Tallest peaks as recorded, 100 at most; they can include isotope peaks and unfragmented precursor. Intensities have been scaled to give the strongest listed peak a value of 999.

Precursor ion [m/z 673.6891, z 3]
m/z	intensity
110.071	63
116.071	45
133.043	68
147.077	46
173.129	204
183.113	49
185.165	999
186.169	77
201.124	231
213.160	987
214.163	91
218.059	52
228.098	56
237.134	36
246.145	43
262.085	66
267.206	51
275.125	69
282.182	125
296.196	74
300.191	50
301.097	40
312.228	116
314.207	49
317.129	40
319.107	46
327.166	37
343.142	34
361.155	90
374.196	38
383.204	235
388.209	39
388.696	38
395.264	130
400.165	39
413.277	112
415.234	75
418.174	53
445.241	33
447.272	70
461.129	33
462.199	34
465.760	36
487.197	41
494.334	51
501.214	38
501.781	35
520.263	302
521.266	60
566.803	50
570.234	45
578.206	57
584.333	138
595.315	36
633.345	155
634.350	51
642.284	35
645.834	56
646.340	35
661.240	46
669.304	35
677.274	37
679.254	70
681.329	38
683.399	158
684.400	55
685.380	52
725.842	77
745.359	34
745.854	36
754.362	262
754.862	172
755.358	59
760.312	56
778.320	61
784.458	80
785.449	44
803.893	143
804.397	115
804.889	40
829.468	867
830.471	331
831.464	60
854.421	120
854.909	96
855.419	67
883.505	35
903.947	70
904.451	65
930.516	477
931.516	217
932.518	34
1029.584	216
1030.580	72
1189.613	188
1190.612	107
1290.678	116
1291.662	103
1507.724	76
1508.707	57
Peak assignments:
| m/z | ion |
|---|---|
| 147.077 | y1 +Q |
| 246.145 | y2 +V |
| 383.204 | y3 +H |
| 520.263 | y4 +H |
| 633.345 | y5 +I |
| 829.468 | y7 +PV |
| 415.234 | y7++ |
| 930.516 | y8 +T |
| 465.760 | y8++ |
| 1029.584 | y9 +V |
| 1189.613 | y10 +C(cam) |
| 595.315 | y10++ |
| 1290.678 | y11 +T |
| 645.834 | y11++ |
| 725.842 | y12++ +C(cam) |
| 1507.724 | y13 +G |
| 754.362 | y13++ |
| 803.893 | y14++ +V |
| 854.421 | y15++ +T |
| 903.947 | y16++ +V |
| 213.160 | b2 +VL |
| 312.228 | b3 +V |
| 413.277 | b4 +T |
| 745.359 | y13-H2O++ |
| 745.854 | y13-NH3++ |
| 395.264 | b4-H2O |
| 494.334 | b5-H2O |
| 185.165 | a2 |
| 173.129 | internal VT-CO |
| 183.113 | internal VT-H2O |
| 201.124 | internal VT |
| 218.059 | internal GC(cam) |
| 237.134 | internal HV |
| 262.085 | internal C(cam)T |
| 275.125 | internal HH |
| 282.182 | internal VTV-H2O |
| 296.196 | internal LVT-H2O |
| 300.191 | internal VTV |
| 301.097 | internal GC(cam)T-H2O |
| 314.207 | internal LVT |
| 317.129 | internal VGC(cam) |
| 319.107 | internal GC(cam)T |
| 343.142 | internal TC(cam)V-H2O |
| 361.155 | internal TC(cam)V |
| 374.196 | internal HHV |
| 388.209 | internal IHH |
| 418.174 | internal TVGC(cam) |
| 447.272 | internal PVIH |
| 462.199 | internal TC(cam)VT |
| 584.333 | internal PVIHH |
| 683.399 | internal PVIHHV |
| 110.071 | imm. H |
| 133.043 | imm. C(cam) |
| 186.169 | a2 isotope |
| 214.163 | b2 isotope |
| 521.266 | y4 isotope |
| 634.350 | y5 isotope |
| 646.340 | y11++ isotope |
| 684.400 | internal PVIHHV isotope |
| 754.862 | y13++ isotope |
| 755.358 | y13++ 2nd isotope |
| 804.397 | y14++ isotope |
| 830.471 | y7 isotope |
| 904.451 | y16++ isotope |
| 931.516 | y8 isotope |
| 932.518 | y8 2nd isotope |
| 1030.580 | y9 isotope |
| 1190.612 | y10 isotope |
Ranked matches:
1. VLVTVGC(cam)TC(cam)VTPVIHHVQ - 0.99
Mass error: +0.7 ppm; Cleavages seen: 15 of 17; Observed mass: 2018.045 Da

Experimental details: Experimental condition: run type: standard. Fragmentation = HCD. Source: synthetic peptides.